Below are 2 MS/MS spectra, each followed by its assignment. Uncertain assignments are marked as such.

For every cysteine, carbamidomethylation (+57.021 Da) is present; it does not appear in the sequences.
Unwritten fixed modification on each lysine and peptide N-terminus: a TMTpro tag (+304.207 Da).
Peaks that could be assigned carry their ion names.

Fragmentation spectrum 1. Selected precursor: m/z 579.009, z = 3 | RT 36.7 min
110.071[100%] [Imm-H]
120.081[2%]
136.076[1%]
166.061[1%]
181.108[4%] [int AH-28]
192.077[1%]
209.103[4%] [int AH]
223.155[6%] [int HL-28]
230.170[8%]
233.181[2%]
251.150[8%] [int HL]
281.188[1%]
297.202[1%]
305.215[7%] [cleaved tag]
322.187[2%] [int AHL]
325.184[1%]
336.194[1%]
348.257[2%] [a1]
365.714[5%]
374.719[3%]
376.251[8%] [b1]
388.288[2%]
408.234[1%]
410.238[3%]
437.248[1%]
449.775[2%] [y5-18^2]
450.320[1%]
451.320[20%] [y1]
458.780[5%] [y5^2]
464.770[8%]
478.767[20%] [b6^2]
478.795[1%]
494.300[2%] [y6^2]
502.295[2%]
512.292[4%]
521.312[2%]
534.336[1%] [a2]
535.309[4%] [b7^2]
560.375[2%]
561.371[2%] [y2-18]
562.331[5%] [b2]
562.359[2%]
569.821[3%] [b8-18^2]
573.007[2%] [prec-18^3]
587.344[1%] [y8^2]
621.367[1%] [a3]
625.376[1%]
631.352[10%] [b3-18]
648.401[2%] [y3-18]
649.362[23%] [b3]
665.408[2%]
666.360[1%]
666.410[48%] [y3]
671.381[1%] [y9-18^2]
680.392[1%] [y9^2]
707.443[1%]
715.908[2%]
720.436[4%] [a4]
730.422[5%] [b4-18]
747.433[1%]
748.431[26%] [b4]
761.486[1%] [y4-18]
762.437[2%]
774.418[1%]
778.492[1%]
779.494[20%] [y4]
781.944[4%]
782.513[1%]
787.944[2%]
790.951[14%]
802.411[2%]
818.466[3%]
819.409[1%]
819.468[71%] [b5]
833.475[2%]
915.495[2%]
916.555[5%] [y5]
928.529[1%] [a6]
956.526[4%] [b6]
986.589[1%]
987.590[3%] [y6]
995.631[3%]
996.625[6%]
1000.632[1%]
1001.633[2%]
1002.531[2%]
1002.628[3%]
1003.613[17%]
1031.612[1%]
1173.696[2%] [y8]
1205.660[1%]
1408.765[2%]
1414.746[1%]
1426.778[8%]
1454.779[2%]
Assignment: AWSVAHLSQK
Probability: 75%

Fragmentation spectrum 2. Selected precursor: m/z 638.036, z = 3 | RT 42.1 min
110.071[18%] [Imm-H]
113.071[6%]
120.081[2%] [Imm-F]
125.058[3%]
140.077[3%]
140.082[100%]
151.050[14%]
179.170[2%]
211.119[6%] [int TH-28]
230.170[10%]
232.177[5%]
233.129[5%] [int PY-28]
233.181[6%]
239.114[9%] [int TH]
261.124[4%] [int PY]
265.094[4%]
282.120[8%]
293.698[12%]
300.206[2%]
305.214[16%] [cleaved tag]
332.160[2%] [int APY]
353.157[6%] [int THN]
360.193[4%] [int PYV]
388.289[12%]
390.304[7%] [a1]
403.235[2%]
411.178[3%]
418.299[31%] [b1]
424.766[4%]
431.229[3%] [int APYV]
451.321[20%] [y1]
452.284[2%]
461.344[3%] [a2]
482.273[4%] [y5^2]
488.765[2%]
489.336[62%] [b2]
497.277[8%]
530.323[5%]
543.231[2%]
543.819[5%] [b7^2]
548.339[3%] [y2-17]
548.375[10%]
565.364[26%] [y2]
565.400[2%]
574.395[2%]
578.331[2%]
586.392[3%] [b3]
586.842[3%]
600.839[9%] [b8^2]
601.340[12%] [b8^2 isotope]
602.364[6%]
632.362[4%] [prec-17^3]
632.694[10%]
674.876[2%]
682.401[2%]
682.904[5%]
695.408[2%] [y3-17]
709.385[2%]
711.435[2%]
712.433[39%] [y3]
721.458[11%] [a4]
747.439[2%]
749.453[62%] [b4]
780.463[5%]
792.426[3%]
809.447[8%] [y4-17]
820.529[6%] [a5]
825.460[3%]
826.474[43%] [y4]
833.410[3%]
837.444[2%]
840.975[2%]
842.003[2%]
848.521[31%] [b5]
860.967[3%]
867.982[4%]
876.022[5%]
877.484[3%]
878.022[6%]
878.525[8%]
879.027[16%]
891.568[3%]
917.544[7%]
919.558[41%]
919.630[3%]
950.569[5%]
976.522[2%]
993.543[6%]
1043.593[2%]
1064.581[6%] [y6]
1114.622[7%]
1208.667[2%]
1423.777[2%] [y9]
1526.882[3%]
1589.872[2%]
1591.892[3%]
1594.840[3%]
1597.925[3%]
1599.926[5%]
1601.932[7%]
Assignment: IAPYVTHNFNK
Probability: 75%

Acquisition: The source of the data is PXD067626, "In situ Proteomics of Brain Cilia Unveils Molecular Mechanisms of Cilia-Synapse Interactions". Biological source: Mus musculus. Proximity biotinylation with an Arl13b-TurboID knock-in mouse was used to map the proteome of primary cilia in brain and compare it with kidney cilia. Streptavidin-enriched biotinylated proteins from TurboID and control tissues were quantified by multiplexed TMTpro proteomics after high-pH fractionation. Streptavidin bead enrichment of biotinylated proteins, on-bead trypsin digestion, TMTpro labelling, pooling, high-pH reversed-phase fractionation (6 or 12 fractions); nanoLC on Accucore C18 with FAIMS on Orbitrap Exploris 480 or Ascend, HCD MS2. Protease: trypsin. The fragmentation method was HCD.